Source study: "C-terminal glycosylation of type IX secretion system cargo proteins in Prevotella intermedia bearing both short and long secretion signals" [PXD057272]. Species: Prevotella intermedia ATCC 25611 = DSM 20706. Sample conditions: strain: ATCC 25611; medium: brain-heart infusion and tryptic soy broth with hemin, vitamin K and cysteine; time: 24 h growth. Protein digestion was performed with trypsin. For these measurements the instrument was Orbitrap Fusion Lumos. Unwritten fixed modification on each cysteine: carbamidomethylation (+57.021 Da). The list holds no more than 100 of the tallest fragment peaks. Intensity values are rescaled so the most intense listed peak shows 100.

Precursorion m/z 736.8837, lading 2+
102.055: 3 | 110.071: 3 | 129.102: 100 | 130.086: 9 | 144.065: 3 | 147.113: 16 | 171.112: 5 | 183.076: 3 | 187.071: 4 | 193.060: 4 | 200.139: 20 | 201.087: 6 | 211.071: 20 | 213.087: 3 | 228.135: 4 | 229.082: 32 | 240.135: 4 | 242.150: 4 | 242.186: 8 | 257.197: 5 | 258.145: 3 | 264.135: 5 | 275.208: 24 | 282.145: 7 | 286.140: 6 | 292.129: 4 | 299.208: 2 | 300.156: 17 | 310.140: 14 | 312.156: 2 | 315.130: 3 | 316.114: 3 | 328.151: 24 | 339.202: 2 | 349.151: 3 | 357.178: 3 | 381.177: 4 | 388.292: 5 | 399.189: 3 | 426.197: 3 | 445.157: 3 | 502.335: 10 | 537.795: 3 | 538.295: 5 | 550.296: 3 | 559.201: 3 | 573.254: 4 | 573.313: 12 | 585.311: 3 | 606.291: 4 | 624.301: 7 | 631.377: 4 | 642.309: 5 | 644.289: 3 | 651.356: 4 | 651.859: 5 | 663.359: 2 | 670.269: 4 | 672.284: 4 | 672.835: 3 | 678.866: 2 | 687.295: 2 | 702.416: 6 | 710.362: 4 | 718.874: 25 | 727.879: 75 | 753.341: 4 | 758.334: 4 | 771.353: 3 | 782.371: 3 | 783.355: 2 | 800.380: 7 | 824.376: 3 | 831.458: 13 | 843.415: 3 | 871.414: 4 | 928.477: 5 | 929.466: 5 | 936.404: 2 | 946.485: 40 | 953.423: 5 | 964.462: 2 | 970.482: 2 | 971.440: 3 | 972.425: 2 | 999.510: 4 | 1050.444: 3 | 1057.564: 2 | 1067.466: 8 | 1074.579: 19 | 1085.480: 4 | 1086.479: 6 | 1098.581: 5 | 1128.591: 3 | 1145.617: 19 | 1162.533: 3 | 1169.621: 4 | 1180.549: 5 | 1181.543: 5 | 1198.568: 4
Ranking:
  (+42.01)-EGVAKDEAENLKK | more likely than not
Matched peaks: imm E at 102.055, y1-H2O at 129.102, y1-NH3 at 130.086, a1 at 144.065, y1 at 147.113, internal VA at 171.112, internal AK at 200.139, a2 at 201.087, b2-H2O at 211.071, internal NL at 228.135, b2 at 229.082, internal LK at 242.186, y2-H2O at 257.197, y2 at 275.208, internal VAK at 299.208, a3 at 300.156, b3-H2O at 310.140, internal AEN at 315.130, internal DEA at 316.114, b3 at 328.151, internal ENL at 357.178, b4-H2O at 381.177, y3 at 388.292, b4 at 399.189, internal DEAE at 445.157, y4 at 502.335, y9^2 at 537.795, y10^2 at 573.313, b6-H2O at 624.301, y5 at 631.377, b6 at 642.309, y12^2 at 651.356, y12^2 isotope at 651.859, y6 at 702.416, precursor-H2O^2 at 727.879, b7-H2O at 753.341, b7 at 771.353, b8-H2O at 824.376, y7 at 831.458, y8-H2O at 928.477, y8-NH3 at 929.466, y8 at 946.485, b9-H2O at 953.423, b9 at 971.440, b10-H2O at 1067.466, y9 at 1074.579, b10 at 1085.480, y10-NH3 at 1128.591, y10 at 1145.617, b11-H2O at 1180.549, b11-NH3 at 1181.543, b11 at 1198.568